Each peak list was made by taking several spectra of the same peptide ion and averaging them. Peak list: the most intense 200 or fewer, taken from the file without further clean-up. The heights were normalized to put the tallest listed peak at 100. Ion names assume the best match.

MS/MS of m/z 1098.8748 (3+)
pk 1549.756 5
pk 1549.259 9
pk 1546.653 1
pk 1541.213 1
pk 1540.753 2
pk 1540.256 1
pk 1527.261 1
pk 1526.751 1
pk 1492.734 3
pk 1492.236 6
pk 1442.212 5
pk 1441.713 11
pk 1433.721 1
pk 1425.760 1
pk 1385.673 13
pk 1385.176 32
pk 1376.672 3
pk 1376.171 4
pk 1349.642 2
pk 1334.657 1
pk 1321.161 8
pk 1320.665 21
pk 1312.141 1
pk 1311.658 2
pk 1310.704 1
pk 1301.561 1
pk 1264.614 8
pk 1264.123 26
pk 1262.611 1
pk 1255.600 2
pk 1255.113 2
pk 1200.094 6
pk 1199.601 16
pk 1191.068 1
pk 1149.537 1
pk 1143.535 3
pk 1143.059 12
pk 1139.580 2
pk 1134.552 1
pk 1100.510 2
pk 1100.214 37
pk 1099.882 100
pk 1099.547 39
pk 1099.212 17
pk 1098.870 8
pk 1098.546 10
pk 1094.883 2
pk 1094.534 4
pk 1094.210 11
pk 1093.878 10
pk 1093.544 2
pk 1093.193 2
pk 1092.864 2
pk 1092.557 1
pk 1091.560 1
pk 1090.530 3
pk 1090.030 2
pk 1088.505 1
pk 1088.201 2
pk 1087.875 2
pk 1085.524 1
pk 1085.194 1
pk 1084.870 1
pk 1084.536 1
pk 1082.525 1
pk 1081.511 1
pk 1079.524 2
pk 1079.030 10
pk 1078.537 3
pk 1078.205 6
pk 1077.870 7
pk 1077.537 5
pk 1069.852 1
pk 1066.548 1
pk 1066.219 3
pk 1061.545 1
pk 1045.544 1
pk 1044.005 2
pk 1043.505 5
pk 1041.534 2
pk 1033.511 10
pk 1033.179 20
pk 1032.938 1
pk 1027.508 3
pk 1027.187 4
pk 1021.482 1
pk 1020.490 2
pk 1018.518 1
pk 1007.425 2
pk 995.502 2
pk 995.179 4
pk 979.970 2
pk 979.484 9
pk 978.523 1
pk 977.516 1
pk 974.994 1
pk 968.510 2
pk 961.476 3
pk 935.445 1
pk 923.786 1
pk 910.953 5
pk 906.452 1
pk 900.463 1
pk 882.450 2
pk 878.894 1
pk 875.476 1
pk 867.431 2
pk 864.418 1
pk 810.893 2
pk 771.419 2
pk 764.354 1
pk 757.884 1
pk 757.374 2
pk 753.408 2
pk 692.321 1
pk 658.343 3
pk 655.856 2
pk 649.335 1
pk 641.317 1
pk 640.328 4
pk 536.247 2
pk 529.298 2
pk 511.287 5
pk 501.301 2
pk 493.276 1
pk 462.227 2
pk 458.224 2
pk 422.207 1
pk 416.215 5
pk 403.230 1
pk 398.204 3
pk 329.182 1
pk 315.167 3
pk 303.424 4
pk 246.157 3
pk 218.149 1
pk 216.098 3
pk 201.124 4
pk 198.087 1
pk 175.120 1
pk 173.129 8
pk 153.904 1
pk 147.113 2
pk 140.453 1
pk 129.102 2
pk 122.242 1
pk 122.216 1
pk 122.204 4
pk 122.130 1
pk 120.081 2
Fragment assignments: {"147.113": "y1", "218.149": "y2", "1041.534": "y10", "1310.704": "y13", "655.856": "y13++", "1425.760": "y14", "1007.425": "b9", "1301.561": "b11", "1546.653": "b14", "878.894": "b16++", "935.445": "b17++", "129.102": "y1-H2O", "201.124": "y2-NH3", "1199.601": "y23-H2O++", "1320.665": "b25-NH3++", "1077.537": "p-CH4SO+++", "1092.864": "p-H2O+++", "1098.870": "p+++", "120.081": "F immonium", "1077.870": "p-CH4SO+++ M+1", "1078.205": "p-CH4SO+++ M+2", "1078.537": "p-CH4SO+++ M+3", "1093.193": "p-H2O+++ M+1", "1093.544": "p-H2O+++ M+2", "1099.212": "p+++ M+1", "1099.547": "p+++ M+2", "1099.882": "p+++ M+3", "1200.094": "y23-H2O++ M+1", "1321.161": "b25-NH3++ M+1"}
Leading candidate: DRGDTYNGQFFTSGPLIDGVLGM[Oxidation]KAYGSLAK (60%)

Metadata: Material from Escherichia coli was analysed. Fragmentation was carried out by HCD.